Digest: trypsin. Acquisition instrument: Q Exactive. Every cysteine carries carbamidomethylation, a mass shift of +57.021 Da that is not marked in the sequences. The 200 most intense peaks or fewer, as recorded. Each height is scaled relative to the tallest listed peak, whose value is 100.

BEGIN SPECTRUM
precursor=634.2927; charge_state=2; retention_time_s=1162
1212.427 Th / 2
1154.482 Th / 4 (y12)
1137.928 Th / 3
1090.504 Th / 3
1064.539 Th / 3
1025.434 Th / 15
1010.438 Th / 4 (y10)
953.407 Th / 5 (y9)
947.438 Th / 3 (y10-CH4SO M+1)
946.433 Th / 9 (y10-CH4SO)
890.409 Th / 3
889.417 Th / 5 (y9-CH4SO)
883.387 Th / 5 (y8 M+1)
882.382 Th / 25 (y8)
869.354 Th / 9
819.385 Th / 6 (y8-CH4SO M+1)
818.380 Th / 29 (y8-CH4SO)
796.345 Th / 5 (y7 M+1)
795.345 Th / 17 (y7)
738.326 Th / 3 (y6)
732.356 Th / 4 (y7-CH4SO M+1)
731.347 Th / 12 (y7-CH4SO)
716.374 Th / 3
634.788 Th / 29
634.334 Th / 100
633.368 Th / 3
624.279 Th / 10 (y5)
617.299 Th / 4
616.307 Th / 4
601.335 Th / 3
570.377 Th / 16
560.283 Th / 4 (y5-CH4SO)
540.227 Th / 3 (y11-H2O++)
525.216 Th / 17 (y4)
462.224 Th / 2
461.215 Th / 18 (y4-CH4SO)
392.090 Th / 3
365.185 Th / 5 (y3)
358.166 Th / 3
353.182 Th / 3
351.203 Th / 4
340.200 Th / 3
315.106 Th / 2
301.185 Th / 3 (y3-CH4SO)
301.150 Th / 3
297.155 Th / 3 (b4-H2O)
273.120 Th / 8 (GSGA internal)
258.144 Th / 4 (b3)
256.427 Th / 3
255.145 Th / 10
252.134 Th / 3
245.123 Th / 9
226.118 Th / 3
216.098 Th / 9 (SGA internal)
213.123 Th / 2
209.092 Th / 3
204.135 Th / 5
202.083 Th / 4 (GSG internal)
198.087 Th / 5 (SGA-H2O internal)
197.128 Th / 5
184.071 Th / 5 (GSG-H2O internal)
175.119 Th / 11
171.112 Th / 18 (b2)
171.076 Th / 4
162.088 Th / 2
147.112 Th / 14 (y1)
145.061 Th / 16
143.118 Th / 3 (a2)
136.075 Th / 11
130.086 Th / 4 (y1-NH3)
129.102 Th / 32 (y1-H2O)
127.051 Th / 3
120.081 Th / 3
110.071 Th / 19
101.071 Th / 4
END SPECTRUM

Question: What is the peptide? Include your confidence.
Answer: {"LGSGASGNVCM(+15.99)AK": "near certain, 99%"}

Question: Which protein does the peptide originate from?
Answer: non-specific serine/threonine protein kinase (MEDL_66138, A0A8S3VER9), residues 227 to 239; number of other genes with the same peptide: 1.